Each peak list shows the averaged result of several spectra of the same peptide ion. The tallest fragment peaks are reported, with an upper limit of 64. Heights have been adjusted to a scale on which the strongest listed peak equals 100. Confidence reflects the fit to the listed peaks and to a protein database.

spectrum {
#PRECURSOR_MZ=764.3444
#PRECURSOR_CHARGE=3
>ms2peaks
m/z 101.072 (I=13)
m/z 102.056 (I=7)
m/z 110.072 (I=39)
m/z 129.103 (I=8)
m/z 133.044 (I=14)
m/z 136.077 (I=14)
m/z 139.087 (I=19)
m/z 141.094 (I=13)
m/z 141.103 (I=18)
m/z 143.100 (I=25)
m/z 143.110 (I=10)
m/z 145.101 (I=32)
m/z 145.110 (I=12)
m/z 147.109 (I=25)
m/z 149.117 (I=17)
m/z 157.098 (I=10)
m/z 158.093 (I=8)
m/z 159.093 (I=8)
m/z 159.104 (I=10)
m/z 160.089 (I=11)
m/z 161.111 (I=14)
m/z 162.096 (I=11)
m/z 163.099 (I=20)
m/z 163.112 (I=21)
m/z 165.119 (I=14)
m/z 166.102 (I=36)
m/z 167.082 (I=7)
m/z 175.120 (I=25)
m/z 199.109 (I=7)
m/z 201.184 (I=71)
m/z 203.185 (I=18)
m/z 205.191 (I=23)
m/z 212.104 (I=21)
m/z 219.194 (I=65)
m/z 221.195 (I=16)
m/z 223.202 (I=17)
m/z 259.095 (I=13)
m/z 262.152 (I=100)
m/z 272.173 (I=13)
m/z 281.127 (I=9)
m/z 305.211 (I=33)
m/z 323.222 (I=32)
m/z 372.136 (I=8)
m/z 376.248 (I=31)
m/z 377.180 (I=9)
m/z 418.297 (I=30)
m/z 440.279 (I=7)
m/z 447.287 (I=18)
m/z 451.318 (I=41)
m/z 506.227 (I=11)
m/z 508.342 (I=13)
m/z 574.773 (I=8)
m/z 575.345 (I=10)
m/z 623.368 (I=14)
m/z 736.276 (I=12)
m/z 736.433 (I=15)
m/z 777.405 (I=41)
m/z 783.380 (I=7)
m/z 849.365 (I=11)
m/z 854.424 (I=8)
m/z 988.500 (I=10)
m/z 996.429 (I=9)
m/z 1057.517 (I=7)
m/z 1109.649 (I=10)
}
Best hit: [+304.2054]-AAQSDPNC[+57.0215]FFIDDEN[+0.9840]SR
P(correct): 99%
Mods: an iTRAQ 8-plex tag on the N-terminus, carbamidomethylation on C8 and deamidation on N15
Molecular formula: C89[13C]7H143N26[15N]O36S
Explained intensity: 30%
Cleavages seen: 12 of 16
Source protein: D-serine dehydratase (dsdA, P00926)
Residues: 226-242
Order not shown by the fragments: S4-D5, P6-N7, C8-F9
Fragment ions: 175.120 -> y1, 262.152 -> y2, 377.180 -> y3, 506.227 -> y4, 736.276 -> y6, 849.365 -> y7, 996.429 -> y8, 376.248 -> b1, 447.287 -> b2, 575.345 -> b3, 777.405 -> b5, 988.500 -> b7, 158.093 -> y1-17, 372.136 -> int PNC[+57.0215], 101.072 -> imm. Q, 102.056 -> imm. E, 133.044 -> imm. C(cam), 305.211 -> whole tag

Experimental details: The sample analysed here came from Escherichia coli. Peptides were fragmented with HCD.